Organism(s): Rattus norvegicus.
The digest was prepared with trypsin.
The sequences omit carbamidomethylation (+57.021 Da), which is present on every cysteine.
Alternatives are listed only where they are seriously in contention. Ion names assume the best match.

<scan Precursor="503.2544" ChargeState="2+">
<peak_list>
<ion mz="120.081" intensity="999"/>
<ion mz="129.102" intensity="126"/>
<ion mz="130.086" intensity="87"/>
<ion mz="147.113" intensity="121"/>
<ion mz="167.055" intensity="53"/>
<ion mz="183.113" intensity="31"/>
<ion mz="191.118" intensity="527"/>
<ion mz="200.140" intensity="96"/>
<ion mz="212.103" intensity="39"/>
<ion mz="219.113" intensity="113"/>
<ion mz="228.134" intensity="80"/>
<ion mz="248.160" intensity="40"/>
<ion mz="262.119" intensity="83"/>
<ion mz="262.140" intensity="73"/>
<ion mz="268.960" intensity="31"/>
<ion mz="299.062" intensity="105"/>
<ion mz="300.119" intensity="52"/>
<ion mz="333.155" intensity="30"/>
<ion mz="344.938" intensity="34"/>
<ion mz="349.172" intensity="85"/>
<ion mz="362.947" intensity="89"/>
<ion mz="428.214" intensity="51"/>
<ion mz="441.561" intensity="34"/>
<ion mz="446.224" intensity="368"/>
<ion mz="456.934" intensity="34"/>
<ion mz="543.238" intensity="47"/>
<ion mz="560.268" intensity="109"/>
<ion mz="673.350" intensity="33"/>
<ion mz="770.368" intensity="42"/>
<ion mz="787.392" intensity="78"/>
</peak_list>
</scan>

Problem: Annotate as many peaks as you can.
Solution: 120.081 -> imm F, 129.102 -> y1-H2O, 130.086 -> y1-NH3, 147.113 -> y1, 191.118 -> a2, 200.140 -> internal-NI-CO, 212.103 -> internal-NP, 219.113 -> b2, 228.134 -> internal-NI, 262.119 -> internal-FN, 262.140 -> y2, 300.119 -> internal-PSD, 333.155 -> b3, 349.172 -> y3, 428.214 -> y4-H2O, 446.224 -> y4, 543.238 -> y5-NH3, 560.268 -> y5, 673.350 -> y6, 770.368 -> y7-NH3, 787.392 -> y7

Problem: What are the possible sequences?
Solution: AFNINPSDK (0.99)

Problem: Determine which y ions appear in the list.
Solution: y1, y2, y3, y4, y5, y6 and y7.

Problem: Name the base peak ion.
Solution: The identity of the m/z 120.081 peak is imm F: the immonium ion of phenylalanine.